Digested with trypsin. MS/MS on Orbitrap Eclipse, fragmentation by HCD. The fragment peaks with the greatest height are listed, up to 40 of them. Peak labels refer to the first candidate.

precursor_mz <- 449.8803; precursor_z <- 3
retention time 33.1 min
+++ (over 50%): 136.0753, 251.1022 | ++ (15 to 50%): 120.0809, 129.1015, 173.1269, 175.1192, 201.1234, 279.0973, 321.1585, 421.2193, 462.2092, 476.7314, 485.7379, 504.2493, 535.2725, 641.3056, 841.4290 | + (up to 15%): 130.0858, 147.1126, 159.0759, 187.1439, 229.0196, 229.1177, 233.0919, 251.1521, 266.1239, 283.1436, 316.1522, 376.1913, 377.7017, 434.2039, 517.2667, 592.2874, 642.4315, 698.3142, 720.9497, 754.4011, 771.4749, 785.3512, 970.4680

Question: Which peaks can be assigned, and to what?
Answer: 136.0753 -> imm Y; 173.1269 -> SL-CO internal; 175.1192 -> y1+; 201.1234 -> SL internal; 229.1177 -> VE internal; 251.1022 -> a2+; 251.1521 -> LH internal; 266.1239 -> HQ internal; 279.0973 -> b2+; 316.1522 -> VES internal; 321.1585 -> y5++; 376.1913 -> y3+; 377.7017 -> y6++; 421.2193 -> y7++; 476.7314 -> y8-H2O++; 485.7379 -> y8++; 504.2493 -> y4+; 535.2725 -> y9++; 641.3056 -> y5+; 754.4011 -> y6+; 841.4290 -> y7+; 970.4680 -> y8+

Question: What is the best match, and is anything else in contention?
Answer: DYVESLHQNSR
P(correct): 99%

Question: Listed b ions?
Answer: b2.